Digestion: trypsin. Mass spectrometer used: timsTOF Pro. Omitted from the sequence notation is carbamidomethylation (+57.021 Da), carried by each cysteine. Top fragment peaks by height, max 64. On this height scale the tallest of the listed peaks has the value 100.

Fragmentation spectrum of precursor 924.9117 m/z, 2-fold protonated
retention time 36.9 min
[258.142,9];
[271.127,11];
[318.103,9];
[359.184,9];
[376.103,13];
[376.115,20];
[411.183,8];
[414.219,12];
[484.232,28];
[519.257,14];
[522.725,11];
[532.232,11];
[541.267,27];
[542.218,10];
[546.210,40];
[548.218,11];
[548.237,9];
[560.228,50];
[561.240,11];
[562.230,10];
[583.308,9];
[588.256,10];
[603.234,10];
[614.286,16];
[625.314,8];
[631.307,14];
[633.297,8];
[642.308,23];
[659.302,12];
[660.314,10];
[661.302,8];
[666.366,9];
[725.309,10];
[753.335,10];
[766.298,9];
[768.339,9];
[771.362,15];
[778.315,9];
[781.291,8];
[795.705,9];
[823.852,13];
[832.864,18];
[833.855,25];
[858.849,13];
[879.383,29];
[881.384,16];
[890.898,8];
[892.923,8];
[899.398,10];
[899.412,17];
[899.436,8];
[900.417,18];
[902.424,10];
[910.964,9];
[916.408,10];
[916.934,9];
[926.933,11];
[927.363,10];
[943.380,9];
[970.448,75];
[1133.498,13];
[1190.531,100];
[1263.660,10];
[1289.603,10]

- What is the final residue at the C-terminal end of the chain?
  Lysine, i.e. K.

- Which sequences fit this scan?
  AIEDMVGYAQETQHEK [secure, 99%]

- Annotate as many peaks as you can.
  541.267: y4+, 642.308: y5+, 771.362: y6+, 899.412: y7+, 970.448: y8+, 1133.498: y9+, 1190.531: y10+, 1289.603: y11+, 768.339: y13++, 832.864: y14++, 560.228: b5+, 659.302: b6+, 879.383: b8+, 258.142: y2-H2O+, 753.335: y6-H2O+, 823.852: y14-H2O++, 411.183: b4-H2O+, 542.218: b5-H2O+, 631.307: a6+, 916.408: precursor-NH3++, 376.115: int EDM, 900.417: y7+ M+1

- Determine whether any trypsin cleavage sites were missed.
  It has none.

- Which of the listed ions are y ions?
  y4, y5, y6, y7, y8, y9, y10, y11, y13 and y14.

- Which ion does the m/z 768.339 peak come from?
  The ion observed at m/z 768.339 is y13++. It represents the last 13 residues (DMVGYAQETQHEK), charge 2+.

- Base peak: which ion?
  It is y10+ at m/z 1190.531: the last 10 residues (GYAQETQHEK), charge 1+.